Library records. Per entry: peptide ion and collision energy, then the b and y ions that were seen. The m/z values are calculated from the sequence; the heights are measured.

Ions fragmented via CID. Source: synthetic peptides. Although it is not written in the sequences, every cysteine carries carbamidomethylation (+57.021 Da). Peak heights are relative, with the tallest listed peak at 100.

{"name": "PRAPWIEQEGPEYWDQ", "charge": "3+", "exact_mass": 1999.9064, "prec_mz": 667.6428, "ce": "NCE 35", "msms": [[254.16,1,"b2"],[262.10,4,"y2"],[304.67,5,"b5 2+"],[325.20,2,"b3"],[361.21,9,"b6 2+"],[422.25,3,"b4"],[425.73,13,"b7 2+"],[448.18,5,"y3"],[489.76,8,"b8 2+"],[554.28,34,"b9 2+"],[582.79,15,"b10 2+"],[608.33,14,"b5"],[611.25,12,"y4"],[631.32,16,"b11 2+"],[695.84,8,"b12 2+"],[721.41,7,"b6"],[740.29,2,"y5"],[777.37,28,"b13 2+"],[837.34,8,"y6"],[850.46,3,"b7"],[870.41,51,"b14 2+"],[894.36,18,"y7"],[927.93,100,"b15 2+"],[952.43,3,"y15 2+"],[978.52,4,"b8"],[1023.41,4,"y8"],[1107.56,2,"b9"],[1151.46,3,"y9"],[1164.58,1,"b10"],[1280.51,3,"y10"],[1393.59,1,"y11"]]}

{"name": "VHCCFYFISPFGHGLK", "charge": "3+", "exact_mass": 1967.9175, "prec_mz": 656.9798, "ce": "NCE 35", "msms": [[199.09,1,"b3 2+"],[237.13,9,"b2"],[256.15,1,"y5 2+"],[260.20,1,"y2"],[279.10,1,"b4 2+"],[317.22,3,"y3"],[329.69,4,"y6 2+"],[352.64,2,"b5 2+"],[378.21,22,"y7 2+"],[397.17,4,"b3"],[421.73,26,"y8 2+"],[434.17,5,"b6 2+"],[454.28,4,"y4"],[478.27,6,"y9 2+"],[507.70,18,"b7 2+"],[511.30,8,"y5"],[551.81,8,"y10 2+"],[557.20,5,"b4"],[564.24,16,"b8 2+"],[607.76,19,"b9 2+"],[633.34,4,"y11 2+"],[704.26,10,"b5"],[706.87,1,"y12 2+"],[755.42,74,"y7"],[758.33,1,"b12 2+"],[786.89,7,"y13 2+"],[826.86,5,"b13 2+"],[842.45,76,"y8"],[855.37,5,"b14 2+"],[866.90,100,"y14 2+"],[867.33,100,"b6"],[911.91,11,"b15 2+"],[935.43,2,"y15 2+"],[955.54,21,"y9"],[1014.40,42,"b7"],[1102.60,8,"y10"],[1127.48,15,"b8"],[1214.51,6,"b9"],[1265.67,1,"y11"],[1412.74,1,"y12"]]}

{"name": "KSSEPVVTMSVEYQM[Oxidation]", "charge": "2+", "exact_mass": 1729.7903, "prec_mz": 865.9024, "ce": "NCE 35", "msms": [[294.11,9,"y2"],[303.17,3,"b3"],[364.20,2,"b7 2+"],[432.21,7,"b4"],[457.18,18,"y3"],[480.25,5,"b9 2+"],[529.26,6,"b5"],[573.30,8,"b11 2+"],[586.22,29,"y4"],[628.33,11,"b6"],[637.82,15,"b12 2+"],[685.29,19,"y5"],[719.35,12,"b13 2+"],[727.40,42,"b7"],[772.32,23,"y6"],[783.38,100,"b14 2+"],[828.45,33,"b8"],[903.36,20,"y7"],[959.49,23,"b9"],[1004.41,21,"y8"],[1046.52,9,"b10"],[1103.47,11,"y9"],[1145.59,15,"b11"],[1202.54,4,"y10"],[1274.63,19,"b12"],[1299.60,14,"y11"],[1428.64,1,"y12"],[1437.69,17,"b13"],[1515.67,1,"y13"],[1565.75,11,"b14"],[1602.70,4,"y14"]]}

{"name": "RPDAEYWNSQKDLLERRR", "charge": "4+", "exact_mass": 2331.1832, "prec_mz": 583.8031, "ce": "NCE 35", "msms": [[166.11,1,"y2 2+"],[175.12,8,"y1"],[185.10,1,"b3 2+"],[206.13,1,"y4 3+"],[244.16,22,"y3 2+"],[254.16,12,"b2"],[281.52,1,"y6 3+"],[285.14,2,"b5 2+"],[319.86,1,"y7 3+"],[331.22,2,"y2"],[365.23,3,"y5 2+"],[369.19,12,"b3"],[405.24,1,"y9 3+"],[421.77,91,"y6 2+"],[434.25,16,"y10 3+"],[440.23,8,"b4"],[459.22,10,"b11 3+"],[459.71,10,"b7 2+"],[472.27,8,"y11 3+"],[479.28,19,"y7 2+"],[487.32,4,"y3"],[497.56,4,"b12 3+"],[516.73,14,"b8 2+"],[534.29,6,"y12 3+"],[543.33,22,"y8 2+"],[560.25,15,"b9 2+"],[569.27,100,"b5"],[572.95,14,"b14 3+"],[588.65,3,"y13 3+"],[607.36,14,"y9 2+"],[616.36,4,"y4"],[624.28,4,"b10 2+"],[631.66,7,"y14 3+"],[650.88,42,"y10 2+"],[655.34,22,"y15 3+"],[688.32,24,"b11 2+"],[707.90,80,"y11 2+"],[720.03,27,"b17 3+"],[729.45,7,"y5"],[732.33,70,"b6"],[745.84,43,"b12 2+"],[800.94,24,"y12 2+"],[802.38,11,"b13 2+"],[842.53,5,"y6"],[858.92,2,"b14 2+"],[882.47,6,"y13 2+"],[918.41,17,"b7"],[923.44,10,"b15 2+"],[957.56,2,"y7"],[982.51,1,"y15 2+"],[1001.49,3,"b16 2+"],[1032.45,6,"b8"],[1079.54,1,"b17 2+"],[1085.65,1,"y8"],[1119.49,2,"b9"],[1247.54,3,"b10"]]}

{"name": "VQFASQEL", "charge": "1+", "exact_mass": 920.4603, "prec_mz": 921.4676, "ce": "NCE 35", "msms": [[261.14,1,"y2"],[375.20,6,"b3"],[389.20,4,"y3"],[446.24,9,"b4"],[476.24,7,"y4"],[533.27,9,"b5"],[547.27,8,"y5"],[661.33,36,"b6"],[694.34,52,"y6"],[790.37,100,"b7"],[822.40,1,"y7"]]}

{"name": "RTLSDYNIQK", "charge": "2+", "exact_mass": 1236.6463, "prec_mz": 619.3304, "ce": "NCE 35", "msms": [[258.16,23,"b2"],[275.17,11,"y2"],[287.15,1,"b5 2+"],[333.18,1,"y5 2+"],[368.68,2,"b6 2+"],[371.24,5,"b3"],[388.26,7,"y3"],[425.71,5,"b7 2+"],[434.21,1,"y7 2+"],[458.27,6,"b4"],[482.25,9,"b8 2+"],[490.76,1,"y8 2+"],[502.30,6,"y4"],[573.30,100,"b5"],[665.36,62,"y5"],[736.36,19,"b6"],[780.39,2,"y6"],[850.41,69,"b7"],[867.42,3,"y7"],[963.49,73,"b8"],[980.50,3,"y8"],[1081.55,5,"y9"],[1091.55,50,"b9"]]}

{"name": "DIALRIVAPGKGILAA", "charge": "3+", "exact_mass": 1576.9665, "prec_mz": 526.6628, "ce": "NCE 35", "msms": [[161.09,2,"y2"],[229.12,14,"b2"],[274.18,1,"y3"],[285.17,1,"b5 2+"],[300.16,4,"b3"],[315.20,1,"y7 2+"],[341.72,4,"b6 2+"],[363.73,74,"y8 2+"],[387.26,1,"y4"],[391.25,18,"b7 2+"],[399.25,23,"y9 2+"],[413.24,24,"b4"],[426.77,49,"b8 2+"],[444.28,1,"y5"],[448.78,2,"y10 2+"],[475.30,4,"b9 2+"],[505.32,2,"y11 2+"],[569.34,3,"b5"],[572.38,1,"y6"],[583.37,7,"y12 2+"],[596.36,1,"b12 2+"],[629.40,4,"y7"],[639.92,12,"y13 2+"],[652.91,5,"b13 2+"],[675.43,100,"y14 2+"],[682.42,10,"b6"],[709.45,18,"b14 2+"],[726.45,59,"y8"],[731.98,1,"y15 2+"],[744.97,43,"b15 2+"],[781.49,18,"b7"],[797.49,28,"y9"],[852.53,42,"b8"],[896.56,1,"y10"],[949.58,1,"b9"],[1006.60,1,"b10"],[1009.64,1,"y11"],[1134.70,1,"b11"]]}

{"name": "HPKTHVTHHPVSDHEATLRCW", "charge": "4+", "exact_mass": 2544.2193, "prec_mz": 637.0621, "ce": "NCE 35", "msms": [[235.12,16,"b2"],[350.70,4,"b6 2+"],[365.13,6,"y2"],[391.54,5,"b10 3+"],[464.26,1,"b4"],[468.22,1,"y7 2+"],[469.75,15,"b8 2+"],[491.92,6,"b13 3+"],[521.23,13,"y3"],[536.58,25,"y13 3+"],[536.75,25,"y8 2+"],[537.60,24,"b14 3+"],[538.28,54,"b9 2+"],[580.62,70,"b15 3+"],[582.27,10,"y14 3+"],[586.81,1,"b10 2+"],[594.27,5,"y9 2+"],[601.32,6,"b5"],[604.30,60,"b16 3+"],[615.95,16,"y15 3+"],[637.78,1,"y10 2+"],[637.98,1,"b17 3+"],[679.86,2,"b12 2+"],[687.32,1,"y11 2+"],[694.66,4,"y17 3+"],[700.39,4,"b6"],[728.34,24,"y18 3+"],[735.36,74,"y5"],[735.84,74,"y12 2+"],[737.37,38,"b13 2+"],[771.04,63,"y19 3+"],[781.05,9,"b20 3+"],[801.44,7,"b7"],[803.39,100,"y20 3+"],[804.37,42,"y13 2+"],[805.90,14,"b14 2+"],[806.40,51,"y6"],[872.90,7,"y14 2+"],[923.43,10,"y15 2+"],[935.44,18,"y7"],[938.50,10,"b8"],[972.96,1,"y16 2+"],[1072.50,3,"y8"],[1075.55,1,"b9"],[1092.01,3,"y18 2+"],[1373.63,1,"y11"],[1473.73,1,"b13"]]}

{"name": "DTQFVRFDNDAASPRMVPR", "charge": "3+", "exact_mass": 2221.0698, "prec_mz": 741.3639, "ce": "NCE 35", "msms": [[217.08,1,"b2"],[272.17,3,"y2"],[329.69,1,"y5 2+"],[345.14,2,"b3"],[371.24,2,"y3"],[374.19,1,"b6 2+"],[378.22,4,"y6 2+"],[421.74,2,"y7 2+"],[447.73,1,"b7 2+"],[457.26,1,"y8 2+"],[492.77,100,"y9 2+"],[502.28,6,"y4"],[505.24,1,"b8 2+"],[550.29,2,"y10 2+"],[562.26,1,"b9 2+"],[591.28,1,"b5"],[607.31,31,"y11 2+"],[619.78,2,"b10 2+"],[655.29,2,"b11 2+"],[658.38,1,"y5"],[664.82,7,"y12 2+"],[690.81,1,"b12 2+"],[747.38,3,"b6"],[755.43,1,"y6"],[816.41,2,"y14 2+"],[842.47,1,"y7"],[860.91,3,"b15 2+"],[865.94,2,"y15 2+"],[894.45,6,"b7"],[913.50,1,"y8"],[926.43,4,"b16 2+"],[939.48,2,"y16 2+"],[975.96,14,"b17 2+"],[984.54,1,"y9"],[1009.47,17,"b8"],[1024.49,6,"b18 2+"],[1123.52,7,"b9"],[1213.61,1,"y11"],[1238.54,40,"b10"],[1309.58,1,"b11"],[1328.64,1,"y12"],[1380.62,1,"b12"],[1467.65,1,"b13"],[1564.70,1,"b14"]]}

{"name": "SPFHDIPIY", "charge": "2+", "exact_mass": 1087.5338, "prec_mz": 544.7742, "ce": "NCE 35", "msms": [[182.08,25,"y1"],[185.09,1,"b2"],[235.11,1,"b4 2+"],[295.17,4,"y2"],[332.16,1,"b3"],[349.17,1,"b6 2+"],[379.20,1,"y6 2+"],[392.22,80,"y3"],[397.70,34,"b7 2+"],[452.73,1,"y7 2+"],[454.24,63,"b8 2+"],[469.22,1,"b4"],[501.26,1,"y8 2+"],[505.30,1,"y4"],[584.25,2,"b5"],[620.33,1,"y5"],[697.33,100,"b6"],[757.39,1,"y6"],[794.38,6,"b7"],[904.46,1,"y7"],[907.47,91,"b8"],[1001.51,1,"y8"]]}

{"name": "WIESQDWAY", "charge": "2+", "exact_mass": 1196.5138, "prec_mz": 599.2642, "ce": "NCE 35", "msms": [[182.08,30,"y1"],[253.12,23,"y2"],[300.17,5,"b2"],[429.21,16,"b3"],[439.20,12,"y3"],[516.25,4,"b4"],[554.22,30,"y4"],[644.30,29,"b5"],[682.28,4,"y5"],[759.33,15,"b6"],[769.32,15,"y6"],[898.36,3,"y7"],[945.41,35,"b7"],[1016.45,100,"b8"]]}

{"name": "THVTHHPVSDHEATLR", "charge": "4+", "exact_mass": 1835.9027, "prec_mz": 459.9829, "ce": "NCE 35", "msms": [[175.12,5,"y1"],[195.13,6,"y3 2+"],[220.12,1,"b4 2+"],[230.65,1,"y4 2+"],[238.45,1,"b6 3+"],[239.11,19,"b2"],[281.14,1,"y7 3+"],[288.20,3,"y2"],[288.65,3,"b5 2+"],[295.17,1,"y5 2+"],[310.15,1,"y8 3+"],[338.18,7,"b3"],[343.18,10,"y9 3+"],[357.18,29,"b6 2+"],[363.70,11,"y6 2+"],[371.18,1,"b10 3+"],[375.53,33,"y10 3+"],[389.25,8,"y3"],[405.70,1,"b7 2+"],[416.87,19,"b11 3+"],[421.21,25,"y7 2+"],[421.21,25,"y11 3+"],[439.23,2,"b4"],[460.29,1,"y4"],[464.73,6,"y8 2+"],[466.90,8,"y12 3+"],[483.56,9,"b13 3+"],[498.75,1,"b9 2+"],[500.58,15,"y13 3+"],[514.26,6,"y9 2+"],[517.24,1,"b14 3+"],[533.61,83,"y14 3+"],[556.27,14,"b10 2+"],[562.79,100,"y10 2+"],[576.29,15,"b5"],[579.29,2,"y15 3+"],[589.33,15,"y5"],[624.80,9,"b11 2+"],[631.32,5,"y11 2+"],[689.32,1,"b12 2+"],[699.85,1,"y12 2+"],[713.35,10,"b6"],[724.84,1,"b13 2+"],[726.39,2,"y6"],[750.37,1,"y13 2+"],[775.36,1,"b14 2+"],[799.91,1,"y14 2+"],[810.40,1,"b7"],[841.42,1,"y7"],[909.47,1,"b8"],[928.45,4,"y8"],[996.50,1,"b9"],[1027.52,1,"y9"],[1111.53,1,"b10"],[1124.57,1,"y10"]]}

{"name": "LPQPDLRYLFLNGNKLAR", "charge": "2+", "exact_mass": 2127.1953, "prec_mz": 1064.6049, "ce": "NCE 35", "msms": [[339.20,1,"b3"],[359.24,1,"y3"],[436.26,1,"b4"],[487.34,1,"y4"],[516.80,1,"y9 2+"],[551.28,2,"b5"],[573.34,1,"y10 2+"],[601.38,1,"y5"],[622.35,1,"b10 2+"],[654.87,1,"y11 2+"],[658.40,3,"y6"],[664.37,1,"b6"],[732.93,2,"y12 2+"],[735.91,1,"b12 2+"],[764.42,1,"b13 2+"],[772.44,4,"y7"],[789.47,100,"y13 2+"],[820.47,3,"b7"],[821.44,1,"b14 2+"],[846.98,1,"y14 2+"],[885.49,4,"b15 2+"],[885.53,4,"y8"],[895.51,11,"y15 2+"],[942.03,4,"b16 2+"],[959.54,5,"y16 2+"],[977.55,2,"b17 2+"],[983.53,2,"b8"],[1008.06,4,"y17 2+"],[1032.59,6,"y9"]]}

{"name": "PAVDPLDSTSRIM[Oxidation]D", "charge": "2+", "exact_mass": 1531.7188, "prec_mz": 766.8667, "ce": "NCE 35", "msms": [[268.17,4,"b3"],[281.08,3,"y2"],[383.19,43,"b4"],[394.16,2,"y3"],[413.19,1,"y7 2+"],[480.25,1,"b5"],[527.25,1,"y9 2+"],[550.27,4,"y4"],[570.29,3,"b11 2+"],[575.77,14,"y10 2+"],[593.33,5,"b6"],[626.83,6,"b12 2+"],[633.29,9,"y11 2+"],[637.30,7,"y5"],[682.82,4,"y12 2+"],[700.35,22,"b13 2+"],[708.36,25,"b7"],[718.34,5,"y13 2+"],[738.35,14,"y6"],[795.39,3,"b8"],[825.38,30,"y7"],[896.44,2,"b9"],[940.40,13,"y8"],[983.47,2,"b10"],[1053.49,4,"y9"],[1139.57,6,"b11"],[1150.54,100,"y10"],[1252.65,7,"b12"],[1265.57,20,"y11"],[1364.64,7,"y12"],[1435.67,1,"y13"]]}